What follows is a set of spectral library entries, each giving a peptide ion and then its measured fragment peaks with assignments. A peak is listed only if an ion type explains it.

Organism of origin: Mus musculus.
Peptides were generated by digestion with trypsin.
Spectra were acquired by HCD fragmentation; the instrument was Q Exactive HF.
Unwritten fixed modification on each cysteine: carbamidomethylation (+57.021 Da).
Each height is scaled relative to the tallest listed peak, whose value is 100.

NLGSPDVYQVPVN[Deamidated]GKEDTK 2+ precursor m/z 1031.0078
988.4873=100% <y9>
677.3433=36% <y6>
228.1334=35% <b2>
792.3724=32% <y7>
200.1382=28% <a2>
1087.5706=25% <y10>
312.1533=19% <PDV internal>
129.1019=16% <y1-18>
970.4763=14% <y9-18>
702.3464=13% <PDVYQV internal>
213.0856=8% <PD internal>
147.1126=7% <y1>
372.1831=7% <b4>
603.2757=7% <PDVYQ internal>
248.1604=7% <y2>
285.1540=6% <b3>
683.3307=5% <b7>
136.0755=5% <imm Y>
Reliability: 99%